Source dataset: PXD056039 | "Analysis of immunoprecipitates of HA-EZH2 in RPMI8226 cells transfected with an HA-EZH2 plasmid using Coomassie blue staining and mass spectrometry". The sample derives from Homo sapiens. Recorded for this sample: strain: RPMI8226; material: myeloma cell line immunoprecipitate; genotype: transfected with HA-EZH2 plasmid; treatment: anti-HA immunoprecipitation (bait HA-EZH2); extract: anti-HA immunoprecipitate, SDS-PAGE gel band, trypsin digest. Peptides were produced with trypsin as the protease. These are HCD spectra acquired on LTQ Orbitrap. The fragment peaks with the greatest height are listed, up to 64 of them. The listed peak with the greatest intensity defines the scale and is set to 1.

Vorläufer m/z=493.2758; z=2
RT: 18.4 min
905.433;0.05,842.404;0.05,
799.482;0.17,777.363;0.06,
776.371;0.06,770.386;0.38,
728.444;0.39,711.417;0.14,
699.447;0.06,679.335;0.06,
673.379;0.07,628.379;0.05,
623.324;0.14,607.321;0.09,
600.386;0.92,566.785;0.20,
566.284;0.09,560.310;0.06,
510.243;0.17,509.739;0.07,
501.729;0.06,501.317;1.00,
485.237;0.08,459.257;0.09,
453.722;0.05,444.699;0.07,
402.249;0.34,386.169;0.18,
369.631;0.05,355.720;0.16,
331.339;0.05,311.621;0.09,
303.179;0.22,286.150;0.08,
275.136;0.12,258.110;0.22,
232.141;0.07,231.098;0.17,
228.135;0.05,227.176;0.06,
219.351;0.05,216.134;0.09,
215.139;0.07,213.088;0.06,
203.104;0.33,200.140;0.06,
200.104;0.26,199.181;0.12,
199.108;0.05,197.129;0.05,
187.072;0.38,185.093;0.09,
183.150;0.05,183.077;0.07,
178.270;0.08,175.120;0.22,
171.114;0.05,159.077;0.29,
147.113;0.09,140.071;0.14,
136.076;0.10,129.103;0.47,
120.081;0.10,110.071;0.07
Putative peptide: DAAQVVVAGR
Reliability: 0.99
Modified residues: none; Calculated mass: 984.5352 Da; Error: +1.8 ppm; Matched intensity: 52%; Source protein: GATOR2 complex protein WDR24 (WDR24, Q96S15); Protein positions: 37-46; Organism: Homo sapiens; Measured neutral mass: 984.537 Da
Assigned peaks:
905.433;0.05 <unassigned>,842.404;0.05 <unassigned>,
799.482;0.17 <y8>,777.363;0.06 <unassigned>,
776.371;0.06 <unassigned>,770.386;0.38 <unassigned>,
728.444;0.39 <y7>,711.417;0.14 <y7-NH3>,
699.447;0.06 <unassigned>,679.335;0.06 <unassigned>,
673.379;0.07 <unassigned>,628.379;0.05 <unassigned>,
623.324;0.14 <unassigned>,607.321;0.09 <unassigned>,
600.386;0.92 <y6>,566.785;0.20 <unassigned>,
566.284;0.09 <unassigned>,560.310;0.06 <unassigned>,
510.243;0.17 <unassigned>,509.739;0.07 <unassigned>,
501.729;0.06 <unassigned>,501.317;1.00 <y5>,
485.237;0.08 <b5>,459.257;0.09 <unassigned>,
453.722;0.05 <unassigned>,444.699;0.07 <unassigned>,
402.249;0.34 <y4>,386.169;0.18 <b4>,
369.631;0.05 <unassigned>,355.720;0.16 <unassigned>,
331.339;0.05 <unassigned>,311.621;0.09 <unassigned>,
303.179;0.22 <y3>,286.150;0.08 <y3-NH3>,
275.136;0.12 <unassigned>,258.110;0.22 <b3>,
232.141;0.07 <y2>,231.098;0.17 <unassigned>,
228.135;0.05 <internal-QV>,227.176;0.06 <unassigned>,
219.351;0.05 <unassigned>,216.134;0.09 <unassigned>,
215.139;0.07 <unassigned>,213.088;0.06 <unassigned>,
203.104;0.33 <unassigned>,200.140;0.06 <internal-QV-CO>,
200.104;0.26 <internal-AQ>,199.181;0.12 <unassigned>,
199.108;0.05 <unassigned>,197.129;0.05 <unassigned>,
187.072;0.38 <b2>,185.093;0.09 <unassigned>,
183.150;0.05 <unassigned>,183.077;0.07 <unassigned>,
178.270;0.08 <unassigned>,175.120;0.22 <y1>,
171.114;0.05 <internal-VA>,159.077;0.29 <a2>,
147.113;0.09 <unassigned>,140.071;0.14 <unassigned>,
136.076;0.10 <unassigned>,129.103;0.47 <unassigned>,
120.081;0.10 <unassigned>,110.071;0.07 <unassigned>